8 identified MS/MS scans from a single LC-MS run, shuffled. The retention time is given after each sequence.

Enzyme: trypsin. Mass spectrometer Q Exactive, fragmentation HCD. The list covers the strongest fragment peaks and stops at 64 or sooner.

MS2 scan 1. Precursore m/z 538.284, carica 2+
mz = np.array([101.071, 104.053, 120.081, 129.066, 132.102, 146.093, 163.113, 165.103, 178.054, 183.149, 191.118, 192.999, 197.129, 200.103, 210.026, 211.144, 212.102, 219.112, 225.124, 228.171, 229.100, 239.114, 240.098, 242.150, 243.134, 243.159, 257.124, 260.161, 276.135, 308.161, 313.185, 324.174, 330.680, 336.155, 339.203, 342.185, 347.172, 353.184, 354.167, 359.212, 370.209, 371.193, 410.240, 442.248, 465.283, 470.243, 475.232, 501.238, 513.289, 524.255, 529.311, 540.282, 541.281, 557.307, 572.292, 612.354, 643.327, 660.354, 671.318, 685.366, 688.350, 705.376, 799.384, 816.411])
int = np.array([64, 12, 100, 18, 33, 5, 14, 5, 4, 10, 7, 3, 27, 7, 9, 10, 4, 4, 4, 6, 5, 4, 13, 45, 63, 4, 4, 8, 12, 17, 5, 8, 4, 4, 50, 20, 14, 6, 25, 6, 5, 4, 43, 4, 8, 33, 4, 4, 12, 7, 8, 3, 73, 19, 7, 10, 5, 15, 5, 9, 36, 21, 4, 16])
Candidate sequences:
1. MPLQAFQQL 99%
Fragment annotation: 101.071 = imm(Q), 104.053 = imm(M), 120.081 = imm(F), 132.102 = y1, 183.149 = PL-CO internal, 191.118 = AF-CO internal, 200.103 = QA internal, 211.144 = PL internal, 219.112 = AF internal, 229.100 = b2, 242.150 = y2-H2O, 243.134 = y2-NH3, 257.124 = QQ internal, 260.161 = y2, 276.135 = FQ internal, 313.185 = LQA internal, 324.174 = b3-H2O, 339.203 = PLQ internal, 342.185 = b3, 347.172 = QAF internal, 370.209 = y3-H2O, 371.193 = y3-NH3, 410.240 = PLQA internal, 442.248 = a4, 470.243 = b4, 475.232 = QAFQ internal, 513.289 = a5, 524.255 = b5-NH3, 541.281 = b5, 557.307 = PLQAF internal, 660.354 = a6, 671.318 = b6-NH3, 685.366 = PLQAFQ internal, 688.350 = b6, 799.384 = b7-NH3, 816.411 = b7
Eluted at 58.8 min

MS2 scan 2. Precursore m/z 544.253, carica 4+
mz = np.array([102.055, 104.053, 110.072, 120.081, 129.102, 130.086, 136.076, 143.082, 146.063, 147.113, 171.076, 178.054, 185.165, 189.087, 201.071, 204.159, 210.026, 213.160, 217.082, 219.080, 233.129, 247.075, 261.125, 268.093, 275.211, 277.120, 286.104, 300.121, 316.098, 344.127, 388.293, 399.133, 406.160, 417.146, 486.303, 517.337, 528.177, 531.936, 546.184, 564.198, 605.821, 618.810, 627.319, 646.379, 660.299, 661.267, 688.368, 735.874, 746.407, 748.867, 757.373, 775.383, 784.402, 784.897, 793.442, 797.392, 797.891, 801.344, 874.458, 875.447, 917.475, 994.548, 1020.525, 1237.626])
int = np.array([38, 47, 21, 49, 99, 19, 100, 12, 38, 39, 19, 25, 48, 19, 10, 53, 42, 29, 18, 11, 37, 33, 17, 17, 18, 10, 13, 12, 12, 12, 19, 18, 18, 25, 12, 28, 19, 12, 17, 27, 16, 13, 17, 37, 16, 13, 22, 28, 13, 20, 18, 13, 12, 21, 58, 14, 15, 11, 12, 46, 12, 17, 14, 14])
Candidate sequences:
1. MDSTEPPYSESR[+0.9840]FEEIKK 90%
Fragment annotation: 102.055 = imm(E), 104.053 = imm(M), 120.081 = imm(F), 129.102 = y1-H2O, 130.086 = y1-NH3, 136.076 = imm(Y), 147.113 = y1, 171.076 = ST-H2O internal, 189.087 = ST internal, 217.082 = SE internal, 219.080 = a2, 233.129 = PY-CO internal, 247.075 = b2, 261.125 = PY internal, 275.211 = y2, 277.120 = FE internal, 316.098 = b3-H2O, 388.293 = y3, 406.160 = FEE internal, 417.146 = b4-H2O, 517.337 = y4, 546.184 = b5-H2O, 564.198 = b5, 618.810 = y10-NH3++, 627.319 = y10++, 646.379 = y5, 748.867 = y12-NH3++, 757.373 = y12++, 793.442 = y6, 797.392 = y13-NH3++, 797.891 = y13-NH3++ 13C, 1020.525 = y8-NH3
Eluted at 40.9 min

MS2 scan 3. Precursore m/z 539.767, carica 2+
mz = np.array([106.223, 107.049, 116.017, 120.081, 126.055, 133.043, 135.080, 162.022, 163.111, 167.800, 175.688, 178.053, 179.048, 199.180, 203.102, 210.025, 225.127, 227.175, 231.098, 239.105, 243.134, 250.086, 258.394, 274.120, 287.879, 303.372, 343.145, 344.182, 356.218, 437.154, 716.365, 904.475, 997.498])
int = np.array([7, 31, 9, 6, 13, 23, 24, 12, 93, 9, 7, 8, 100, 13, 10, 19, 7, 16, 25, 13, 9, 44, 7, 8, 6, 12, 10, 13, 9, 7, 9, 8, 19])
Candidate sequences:
1. ILELC[+57.0215]SIAC[+57.0215] 99%
Fragment annotation: 133.043 = imm(C(cam)), 179.048 = y1, 199.180 = a2, 227.175 = b2, 250.086 = y2, 356.218 = b3, 716.365 = b6
Eluted at 57.5 min

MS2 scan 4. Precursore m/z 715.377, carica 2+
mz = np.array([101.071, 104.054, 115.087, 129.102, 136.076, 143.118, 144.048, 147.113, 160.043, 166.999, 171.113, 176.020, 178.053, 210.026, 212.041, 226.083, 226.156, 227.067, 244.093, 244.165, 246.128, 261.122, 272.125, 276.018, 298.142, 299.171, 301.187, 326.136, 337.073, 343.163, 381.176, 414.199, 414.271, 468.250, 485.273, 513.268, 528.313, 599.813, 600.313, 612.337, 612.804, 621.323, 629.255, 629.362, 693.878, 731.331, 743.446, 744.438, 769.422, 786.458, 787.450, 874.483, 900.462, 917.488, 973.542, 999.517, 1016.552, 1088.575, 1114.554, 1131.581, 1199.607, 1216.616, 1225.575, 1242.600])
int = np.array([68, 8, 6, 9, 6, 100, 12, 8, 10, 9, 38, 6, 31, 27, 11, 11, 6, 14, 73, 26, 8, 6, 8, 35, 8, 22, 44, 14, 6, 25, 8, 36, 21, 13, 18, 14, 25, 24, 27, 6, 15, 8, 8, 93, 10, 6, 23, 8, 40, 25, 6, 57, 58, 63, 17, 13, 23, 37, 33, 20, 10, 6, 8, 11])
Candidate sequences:
1. GIQDVMR[+0.9840]TNLGPK 90%
Fragment annotation: 101.071 = imm(Q), 104.054 = imm(M), 129.102 = y1-H2O, 143.118 = a2, 147.113 = y1, 171.113 = b2, 226.156 = y2-H2O, 244.093 = QD internal, 244.165 = y2, 299.171 = b3, 301.187 = y3, 343.163 = QDV internal, 414.199 = b4, 414.271 = y4, 485.273 = a5, 513.268 = b5, 528.313 = y5, 612.337 = y6-NH3, 621.323 = y11-H2O++, 629.362 = y6, 769.422 = y7-NH3, 900.462 = y8-NH3, 917.488 = y8, 999.517 = y9-NH3, 1016.552 = y9, 1114.554 = y10-NH3, 1131.581 = y10
Eluted at 46.4 min

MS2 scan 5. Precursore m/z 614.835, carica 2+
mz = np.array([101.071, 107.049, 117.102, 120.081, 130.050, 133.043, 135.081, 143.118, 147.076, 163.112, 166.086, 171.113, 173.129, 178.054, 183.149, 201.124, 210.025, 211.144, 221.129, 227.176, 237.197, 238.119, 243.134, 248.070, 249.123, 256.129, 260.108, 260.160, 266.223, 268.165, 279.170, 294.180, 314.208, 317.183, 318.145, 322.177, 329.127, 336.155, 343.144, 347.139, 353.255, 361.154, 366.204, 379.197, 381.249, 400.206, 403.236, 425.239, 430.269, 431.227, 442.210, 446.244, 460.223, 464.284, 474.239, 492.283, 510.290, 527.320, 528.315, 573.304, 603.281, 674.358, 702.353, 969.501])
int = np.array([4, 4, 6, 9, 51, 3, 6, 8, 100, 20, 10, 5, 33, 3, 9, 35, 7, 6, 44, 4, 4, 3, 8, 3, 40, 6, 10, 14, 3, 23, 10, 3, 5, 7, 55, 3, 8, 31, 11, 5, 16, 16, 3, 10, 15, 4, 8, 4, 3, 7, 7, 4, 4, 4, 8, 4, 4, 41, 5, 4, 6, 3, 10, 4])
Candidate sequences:
1. VC[+57.0215]SLLEPLGLQ 99%
Fragment annotation: 101.071 = imm(Q), 130.050 = y1-NH3, 133.043 = imm(C(cam)), 147.076 = y1, 243.134 = y2-NH3, 260.108 = b2, 260.160 = y2, 268.165 = PLG internal, 314.208 = SLL internal, 317.183 = y3, 329.127 = b3-H2O, 343.144 = C[+57.0215]SL-H2O internal, 347.139 = b3, 361.154 = C[+57.0215]SL internal, 381.249 = PLGL internal, 430.269 = y4, 442.210 = b4-H2O, 460.223 = b4, 474.239 = C[+57.0215]SLL internal, 510.290 = y5-NH3, 527.320 = y5, 573.304 = b5, 674.358 = a6, 702.353 = b6, 969.501 = b9
Eluted at 59.6 min

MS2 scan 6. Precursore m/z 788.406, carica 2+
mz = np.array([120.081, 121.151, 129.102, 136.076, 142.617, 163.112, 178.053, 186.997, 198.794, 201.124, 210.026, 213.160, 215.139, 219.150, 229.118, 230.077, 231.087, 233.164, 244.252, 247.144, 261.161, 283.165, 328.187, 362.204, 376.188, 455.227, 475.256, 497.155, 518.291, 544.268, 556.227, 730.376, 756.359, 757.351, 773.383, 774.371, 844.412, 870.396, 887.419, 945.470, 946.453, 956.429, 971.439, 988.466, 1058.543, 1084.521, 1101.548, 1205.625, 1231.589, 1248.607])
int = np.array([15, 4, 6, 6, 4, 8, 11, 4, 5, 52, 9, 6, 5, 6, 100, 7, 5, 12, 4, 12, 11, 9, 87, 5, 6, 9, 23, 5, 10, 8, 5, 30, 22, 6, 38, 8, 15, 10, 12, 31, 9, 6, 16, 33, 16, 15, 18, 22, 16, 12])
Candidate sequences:
1. DLVFITNPDQR[+0.9840]EK 90%
2. DLVFITNPDQ[+0.9840]REK 5%
The doubt is over which residue is modified.
Fragment annotation, taking the likeliest candidate: 120.081 = imm(F), 129.102 = y1-H2O, 201.124 = a2, 213.160 = LV internal, 215.139 = IT internal, 219.150 = VF-CO internal, 229.118 = b2, 233.164 = FI-CO internal, 247.144 = VF internal, 261.161 = FI internal, 328.187 = b3, 362.204 = FIT internal, 475.256 = b4, 544.268 = y4-NH3, 756.359 = y6-NH3, 773.383 = y6, 870.396 = y7-NH3, 887.419 = y7, 971.439 = y8-NH3, 988.466 = y8, 1084.521 = y9-NH3, 1101.548 = y9, 1231.589 = y10-NH3, 1248.607 = y10
Eluted at 51.0 min

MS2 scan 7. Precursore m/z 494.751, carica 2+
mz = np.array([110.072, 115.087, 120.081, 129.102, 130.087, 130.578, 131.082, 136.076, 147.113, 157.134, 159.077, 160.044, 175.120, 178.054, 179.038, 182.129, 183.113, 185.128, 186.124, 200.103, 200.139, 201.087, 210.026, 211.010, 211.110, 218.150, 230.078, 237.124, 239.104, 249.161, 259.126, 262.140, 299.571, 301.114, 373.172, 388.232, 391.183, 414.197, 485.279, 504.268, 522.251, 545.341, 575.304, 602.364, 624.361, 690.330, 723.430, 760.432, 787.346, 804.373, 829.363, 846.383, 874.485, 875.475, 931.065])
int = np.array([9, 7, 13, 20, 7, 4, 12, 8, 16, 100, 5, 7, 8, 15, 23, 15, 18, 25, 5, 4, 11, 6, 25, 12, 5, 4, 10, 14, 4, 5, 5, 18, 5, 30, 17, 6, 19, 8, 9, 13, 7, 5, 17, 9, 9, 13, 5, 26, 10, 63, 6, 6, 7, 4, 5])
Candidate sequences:
1. AINN[+0.9840]AIEDK 95%
Fragment annotation: 129.102 = y1-H2O, 130.087 = y1-NH3, 147.113 = y1, 157.134 = a2, 185.128 = b2, 230.078 = NN[+0.9840] internal, 262.140 = y2, 301.114 = NN[+0.9840]A internal, 373.172 = y3-H2O, 391.183 = y3, 414.197 = b4, 504.268 = y4, 575.304 = y5, 690.330 = y6, 787.346 = y7-NH3, 804.373 = y7
Eluted at 33.1 min

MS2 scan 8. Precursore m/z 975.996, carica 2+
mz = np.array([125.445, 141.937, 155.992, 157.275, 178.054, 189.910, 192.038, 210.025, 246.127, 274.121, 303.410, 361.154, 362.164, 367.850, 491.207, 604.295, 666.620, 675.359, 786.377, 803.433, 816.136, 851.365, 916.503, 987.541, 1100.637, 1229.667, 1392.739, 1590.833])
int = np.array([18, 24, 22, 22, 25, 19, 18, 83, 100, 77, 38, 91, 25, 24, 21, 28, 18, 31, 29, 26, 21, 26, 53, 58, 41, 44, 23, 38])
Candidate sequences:
1. C[+57.0215]LSPTYELAIQTGEVAAK 99%
Fragment annotation: 246.127 = a2, 274.121 = b2, 361.154 = b3, 604.295 = PTYEL internal, 675.359 = y7, 803.433 = y8, 851.365 = b7, 916.503 = y9, 987.541 = y10, 1100.637 = y11, 1229.667 = y12, 1392.739 = y13, 1590.833 = y15
Eluted at 51.0 min